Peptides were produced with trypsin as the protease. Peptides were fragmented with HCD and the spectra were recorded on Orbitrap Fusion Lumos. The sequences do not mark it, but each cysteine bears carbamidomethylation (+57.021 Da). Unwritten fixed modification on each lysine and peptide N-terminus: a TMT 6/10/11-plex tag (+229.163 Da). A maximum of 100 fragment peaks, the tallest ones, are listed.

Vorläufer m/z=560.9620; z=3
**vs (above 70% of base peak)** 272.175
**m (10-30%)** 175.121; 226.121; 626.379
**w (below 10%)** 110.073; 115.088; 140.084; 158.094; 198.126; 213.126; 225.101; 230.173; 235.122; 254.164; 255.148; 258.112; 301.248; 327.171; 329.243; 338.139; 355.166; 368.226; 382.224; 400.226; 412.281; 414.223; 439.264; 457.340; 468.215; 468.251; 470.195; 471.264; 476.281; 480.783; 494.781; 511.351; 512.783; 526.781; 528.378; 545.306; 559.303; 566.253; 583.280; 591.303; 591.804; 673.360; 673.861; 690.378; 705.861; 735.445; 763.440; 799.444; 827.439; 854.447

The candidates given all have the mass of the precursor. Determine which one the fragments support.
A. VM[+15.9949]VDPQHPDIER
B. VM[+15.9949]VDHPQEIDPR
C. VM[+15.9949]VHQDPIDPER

B fits best. Count the b and y ions that match: 5 for A, 10 for B and 4 for C.

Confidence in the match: near certain
Peak annotations: 110.073 (immonium H); 158.094 (y1-NH3); 175.121 (y1); 198.126 (internal-PQ-CO); 226.121 (internal-PQ); 230.173 (tag ion); 235.122 (internal-HP); 254.164 (y2-H2O); 255.148 (y2-NH3); 258.112 (internal-QE); 272.175 (y2); 301.248 (a1); 329.243 (b1); 355.166 (internal-PQE); 412.281 (b2-CH4SO); 414.223 (b5++); 468.251 (internal-PQEI); 476.281 (b2); 511.351 (b3-CH4SO); 526.781 (b7++); 583.280 (internal-PQEID); 591.303 (b8++); 591.804 (b8++ isotope); 626.379 (b4-CH4SO); 690.378 (b4); 763.440 (b5-CH4SO); 799.444 (a5); 827.439 (b5); 854.447 (y7)